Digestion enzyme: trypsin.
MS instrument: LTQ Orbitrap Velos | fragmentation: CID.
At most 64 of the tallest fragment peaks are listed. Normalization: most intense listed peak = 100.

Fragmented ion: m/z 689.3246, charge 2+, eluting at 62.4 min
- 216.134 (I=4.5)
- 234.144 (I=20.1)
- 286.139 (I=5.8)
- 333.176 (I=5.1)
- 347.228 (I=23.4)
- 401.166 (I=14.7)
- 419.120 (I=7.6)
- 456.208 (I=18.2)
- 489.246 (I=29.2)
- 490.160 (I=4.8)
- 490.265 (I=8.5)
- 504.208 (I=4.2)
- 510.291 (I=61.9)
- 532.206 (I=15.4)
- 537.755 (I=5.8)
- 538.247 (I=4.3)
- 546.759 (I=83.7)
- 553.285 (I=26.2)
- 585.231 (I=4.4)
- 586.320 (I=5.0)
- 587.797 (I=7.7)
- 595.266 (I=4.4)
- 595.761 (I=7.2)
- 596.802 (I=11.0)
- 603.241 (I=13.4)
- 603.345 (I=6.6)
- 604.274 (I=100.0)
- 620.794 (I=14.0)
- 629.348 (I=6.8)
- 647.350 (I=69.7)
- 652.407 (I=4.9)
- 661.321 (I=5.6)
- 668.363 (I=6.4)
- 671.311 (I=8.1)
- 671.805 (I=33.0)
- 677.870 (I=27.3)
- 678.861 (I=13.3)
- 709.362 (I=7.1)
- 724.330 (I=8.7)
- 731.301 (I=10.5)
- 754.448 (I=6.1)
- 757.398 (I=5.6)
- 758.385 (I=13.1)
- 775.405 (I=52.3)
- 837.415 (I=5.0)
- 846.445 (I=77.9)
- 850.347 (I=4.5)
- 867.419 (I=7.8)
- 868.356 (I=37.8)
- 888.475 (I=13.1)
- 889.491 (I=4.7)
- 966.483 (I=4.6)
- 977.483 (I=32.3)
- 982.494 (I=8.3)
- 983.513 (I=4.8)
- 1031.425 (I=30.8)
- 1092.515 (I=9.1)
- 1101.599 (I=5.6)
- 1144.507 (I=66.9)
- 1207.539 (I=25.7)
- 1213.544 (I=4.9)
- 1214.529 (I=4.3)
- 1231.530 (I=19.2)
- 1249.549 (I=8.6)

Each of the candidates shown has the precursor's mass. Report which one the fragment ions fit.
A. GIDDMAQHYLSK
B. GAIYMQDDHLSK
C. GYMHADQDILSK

Select A (GIDDMAQHYLSK).

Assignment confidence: very high
Ion assignments: y2-H2O+ 216.134, y2+ 234.144, b3+ 286.139, y3+ 347.228, b4+ 401.166, y8++ 489.246, a5+ 504.208, y4+ 510.291, b5+ 532.206, y9-H2O++ 537.755, y9-NH3++ 538.247, y9++ 546.759, b6-H2O+ 585.231, y10-H2O++ 595.266, y10-NH3++ 595.761, b6+ 603.241, y10++ 604.274, y5+ 647.350, b7+ 731.301, y6-H2O+ 757.398, y6-NH3+ 758.385, y6+ 775.405, y7+ 846.445, b8-H2O+ 850.347, b8+ 868.356, y8+ 977.483, b9+ 1031.425, y9+ 1092.515, b10+ 1144.507, y10+ 1207.539, b11+ 1231.530